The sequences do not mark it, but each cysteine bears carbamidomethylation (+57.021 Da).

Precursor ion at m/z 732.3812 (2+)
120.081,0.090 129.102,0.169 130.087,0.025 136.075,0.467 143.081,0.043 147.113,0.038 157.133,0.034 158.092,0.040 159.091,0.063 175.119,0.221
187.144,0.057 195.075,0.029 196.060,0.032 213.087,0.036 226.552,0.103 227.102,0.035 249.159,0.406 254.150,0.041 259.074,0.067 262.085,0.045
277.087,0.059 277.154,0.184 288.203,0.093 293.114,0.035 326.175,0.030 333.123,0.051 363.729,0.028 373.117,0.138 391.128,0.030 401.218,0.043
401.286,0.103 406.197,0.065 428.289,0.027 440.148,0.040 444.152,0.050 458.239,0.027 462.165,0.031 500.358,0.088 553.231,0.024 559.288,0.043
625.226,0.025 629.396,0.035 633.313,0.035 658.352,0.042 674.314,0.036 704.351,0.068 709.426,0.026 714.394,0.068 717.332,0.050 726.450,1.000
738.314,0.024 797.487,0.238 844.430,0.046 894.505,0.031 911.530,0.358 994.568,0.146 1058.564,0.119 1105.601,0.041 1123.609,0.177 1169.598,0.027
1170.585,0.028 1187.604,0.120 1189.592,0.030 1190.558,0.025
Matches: {"LYEM[Oxidation]NAPEVIIR": "99%"}
Mods: oxidation on M4
Molecular formula: C65H106N16O20S
Calculated monoisotopic mass: 1462.7490 Da
Precursor mass error: -0.8 ppm
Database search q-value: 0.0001
Taxon: Fervidobacterium pennivorans
Order not shown by the fragments: L1-Y2
Ions assigned: {"136.075": "imm(Y)", "158.092": "y1-NH3+", "175.119": "y1+", "227.102": "int. PE", "249.159": "a2+", "259.074": "int. EM[Oxidation]-H2O", "262.085": "int. M[Oxidation]N", "277.087": "int. EM[Oxidation]", "277.154": "b2+", "288.203": "y2+", "293.114": "int. YE", "333.123": "int. M[Oxidation]NA", "363.729": "y6++", "373.117": "int. EM[Oxidation]N-H2O", "391.128": "int. EM[Oxidation]N", "401.286": "y3+", "406.197": "b3+", "440.148": "int. YEM[Oxidation]", "462.165": "int. EM[Oxidation]NA", "500.358": "y4+", "553.231": "b4+", "629.396": "y5+", "674.314": "b6-CH4SO+", "709.426": "y6-NH3+", "726.450": "y6+", "738.314": "b6+", "797.487": "y7+", "894.505": "y8-NH3+", "911.530": "y8+", "994.568": "y9-CH4SO+", "1058.564": "y9+", "1123.609": "y10-CH4SO+", "1169.598": "y10-H2O+", "1170.585": "y10-NH3+", "1187.604": "y10+"}

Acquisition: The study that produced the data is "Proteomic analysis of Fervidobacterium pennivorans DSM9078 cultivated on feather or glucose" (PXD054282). Sample source (organism): Fervidobacterium pennivorans DSM 9078. Recorded for this sample: strain: DSM 9078; genome: CP003260. The protease here was trypsin. Instrument used: Orbitrap Exploris 480.